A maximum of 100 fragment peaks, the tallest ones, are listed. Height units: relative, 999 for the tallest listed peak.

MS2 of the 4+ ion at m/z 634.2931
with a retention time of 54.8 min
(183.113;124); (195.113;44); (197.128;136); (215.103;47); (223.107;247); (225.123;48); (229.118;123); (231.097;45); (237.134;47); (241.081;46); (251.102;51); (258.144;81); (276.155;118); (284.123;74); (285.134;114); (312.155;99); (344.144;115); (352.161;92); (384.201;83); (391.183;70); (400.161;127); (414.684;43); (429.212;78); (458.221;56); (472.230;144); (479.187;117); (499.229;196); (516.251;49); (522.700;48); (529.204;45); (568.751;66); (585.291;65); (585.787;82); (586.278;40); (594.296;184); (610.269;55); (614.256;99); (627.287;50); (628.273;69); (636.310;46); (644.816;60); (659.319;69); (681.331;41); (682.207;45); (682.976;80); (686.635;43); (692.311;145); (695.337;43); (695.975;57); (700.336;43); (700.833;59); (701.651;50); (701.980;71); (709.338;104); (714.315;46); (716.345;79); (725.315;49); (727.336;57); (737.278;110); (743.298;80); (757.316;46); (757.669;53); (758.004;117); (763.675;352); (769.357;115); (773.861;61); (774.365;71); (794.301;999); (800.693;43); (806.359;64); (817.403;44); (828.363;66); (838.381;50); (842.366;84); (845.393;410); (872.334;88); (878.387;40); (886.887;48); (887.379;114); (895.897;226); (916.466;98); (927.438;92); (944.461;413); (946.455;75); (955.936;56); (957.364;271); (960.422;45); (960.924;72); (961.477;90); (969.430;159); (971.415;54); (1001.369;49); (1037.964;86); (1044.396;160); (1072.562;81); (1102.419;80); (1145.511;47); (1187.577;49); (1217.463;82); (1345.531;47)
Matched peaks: 472.230 b3, 716.345 b5, 845.393 b6, 944.461 b7, 1072.562 b8, 1187.577 b9, 594.296 b9^2, 644.816 b10^2, 709.338 b11^2, 773.861 b12^2, 838.381 b13^2, 895.897 b14^2, 969.430 b15^2, 1037.964 b16^2, 692.311 b16^3, 763.675 b18^3, 806.359 b19^3, 229.118 y2-NH3, 344.144 y3-NH3, 727.336 y6-NH3, 842.366 y7-NH3, 971.415 y8-NH3, 828.363 b6-NH3, 414.684 b6-NH3^2, 927.438 b7-NH3, 585.291 b9-H2O^2, 585.787 b9-NH3^2, 636.310 b10-NH3^2, 700.336 b11-H2O^2, 700.833 b11-NH3^2, 886.887 b14-H2O^2, 887.379 b14-NH3^2, 960.422 b15-H2O^2, 960.924 b15-NH3^2, 817.403 a6, 916.466 a7, 352.161 int. HVD, 384.201 int. FHV, 400.161 int. DFH, 499.229 int. DFHV, 529.204 int. EDFH, 774.365 b12^2+i
Suggested sequence: WERPFEVKDTEEEDFHVDQV (0.99)
Precursor error: +1.4 ppm
Cleavages seen: 15 of 19
Protein match: Alpha-1-antitrypsin (SERPINA1, P01009)
Protein positions: 218-237
Precursor neutral mass: 2533.143 Da

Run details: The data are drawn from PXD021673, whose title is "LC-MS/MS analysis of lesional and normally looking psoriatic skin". Derived from Homo sapiens. Conditions of this sample: material: healthy skin; clinical group: healthy volunteer. Digestion enzyme: trypsin. The peptide ions were fragmented by HCD; the mass spectrometer was Q Exactive.